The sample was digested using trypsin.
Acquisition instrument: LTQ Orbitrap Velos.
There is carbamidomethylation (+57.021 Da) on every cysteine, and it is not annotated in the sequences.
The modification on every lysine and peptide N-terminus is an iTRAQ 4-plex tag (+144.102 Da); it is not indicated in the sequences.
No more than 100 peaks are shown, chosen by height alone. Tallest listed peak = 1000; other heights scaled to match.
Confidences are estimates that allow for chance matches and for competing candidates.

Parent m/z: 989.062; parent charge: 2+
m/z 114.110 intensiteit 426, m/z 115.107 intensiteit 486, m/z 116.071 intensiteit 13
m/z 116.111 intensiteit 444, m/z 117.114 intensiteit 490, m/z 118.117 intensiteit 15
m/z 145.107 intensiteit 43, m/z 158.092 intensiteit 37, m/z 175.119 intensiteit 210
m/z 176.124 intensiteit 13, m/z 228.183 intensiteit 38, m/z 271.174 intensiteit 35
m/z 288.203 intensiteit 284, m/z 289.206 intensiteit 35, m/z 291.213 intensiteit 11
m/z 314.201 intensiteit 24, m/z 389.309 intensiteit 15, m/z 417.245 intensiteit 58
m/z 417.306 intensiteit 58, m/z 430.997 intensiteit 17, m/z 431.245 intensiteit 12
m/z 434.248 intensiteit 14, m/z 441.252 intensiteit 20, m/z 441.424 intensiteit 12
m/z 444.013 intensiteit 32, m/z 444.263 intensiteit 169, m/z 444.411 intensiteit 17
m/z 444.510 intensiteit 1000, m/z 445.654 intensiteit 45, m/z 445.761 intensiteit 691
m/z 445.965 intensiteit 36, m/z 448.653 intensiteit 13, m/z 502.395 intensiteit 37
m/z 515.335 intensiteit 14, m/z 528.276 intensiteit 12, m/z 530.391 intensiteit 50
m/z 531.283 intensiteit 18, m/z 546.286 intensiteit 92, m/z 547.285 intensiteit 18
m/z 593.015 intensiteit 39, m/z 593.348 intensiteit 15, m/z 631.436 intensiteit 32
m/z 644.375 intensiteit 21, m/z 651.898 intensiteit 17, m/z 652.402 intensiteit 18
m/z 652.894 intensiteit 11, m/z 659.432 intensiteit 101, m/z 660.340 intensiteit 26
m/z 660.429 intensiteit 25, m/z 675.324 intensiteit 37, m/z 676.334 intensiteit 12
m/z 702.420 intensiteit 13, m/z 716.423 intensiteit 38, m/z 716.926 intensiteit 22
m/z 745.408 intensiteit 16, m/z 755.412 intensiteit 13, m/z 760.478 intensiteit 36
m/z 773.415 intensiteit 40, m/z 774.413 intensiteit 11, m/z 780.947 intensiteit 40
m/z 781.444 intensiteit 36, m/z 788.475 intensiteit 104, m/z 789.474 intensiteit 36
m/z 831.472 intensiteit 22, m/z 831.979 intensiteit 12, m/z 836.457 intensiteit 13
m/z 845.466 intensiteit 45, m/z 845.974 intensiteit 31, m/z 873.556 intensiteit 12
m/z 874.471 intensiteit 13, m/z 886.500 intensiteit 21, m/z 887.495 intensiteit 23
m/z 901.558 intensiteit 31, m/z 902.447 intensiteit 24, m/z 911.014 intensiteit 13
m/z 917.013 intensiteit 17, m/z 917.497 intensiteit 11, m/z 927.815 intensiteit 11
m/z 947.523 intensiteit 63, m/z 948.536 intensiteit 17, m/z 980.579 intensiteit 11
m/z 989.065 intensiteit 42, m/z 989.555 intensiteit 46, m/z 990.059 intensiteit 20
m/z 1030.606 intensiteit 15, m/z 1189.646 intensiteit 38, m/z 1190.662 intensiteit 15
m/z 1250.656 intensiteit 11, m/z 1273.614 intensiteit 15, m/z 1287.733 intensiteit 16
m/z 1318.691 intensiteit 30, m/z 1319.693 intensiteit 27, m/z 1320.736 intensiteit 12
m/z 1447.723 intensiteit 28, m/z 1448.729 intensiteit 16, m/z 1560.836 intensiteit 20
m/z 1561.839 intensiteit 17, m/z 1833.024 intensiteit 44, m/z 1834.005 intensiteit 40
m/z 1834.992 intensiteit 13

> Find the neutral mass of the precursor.
1976.109 Da, calculated as (m/z − 1.00728) × 2.

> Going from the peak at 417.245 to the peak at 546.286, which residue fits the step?
The match is glutamate (E): gap 129.041, residue mass 129.043.

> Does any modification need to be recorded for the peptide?
None.

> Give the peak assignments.
175.119: y1+ +R
288.203: y2+ +L
417.245: y3+ +E
546.286: y4+ +E
675.324: y5+ +E
947.523: y6+ +K
1189.646: y8+ +LE
1318.691: y9+ +E
1447.723: y10+ +E
417.306: b1+ +K
530.391: b2+ +L
659.432: b3+ +E
788.475: b4+ +E
901.558: b5+ +L
1030.606: b6+ +E
651.898: b7++ +K
716.423: b8++ +E
780.947: b9++ +E
845.466: b10++ +E
158.092: y1-NH3+
271.174: y2-NH3+
528.276: y4-H2O+
836.457: b10-H2O++
389.309: a1+
502.395: a2+
631.436: a3+
760.478: a4+
873.556: a5+
989.065: precursor++
515.335: internal LEK
531.283: internal EKE
644.375: internal ELEK
660.340: internal EKEE
145.107: tag ion
114.110: reporter
115.107: reporter
116.111: reporter
117.114: reporter
118.117: reporter isotope
176.124: y1+ isotope
289.206: y2+ isotope
547.285: y4+ isotope
652.402: b7++ isotope
652.894: b7++ 2nd isotope
660.429: b3+ isotope
676.334: y5+ isotope
716.926: b8++ isotope
781.444: b9++ isotope
789.474: b4+ isotope
845.974: b10++ isotope
948.536: y6+ isotope
989.555: precursor++ isotope
990.059: precursor++ 2nd isotope
1190.662: y8+ isotope
1319.693: y9+ isotope
1448.729: y10+ isotope

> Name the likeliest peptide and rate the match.
KLEELEKEEELR, very strong, 99%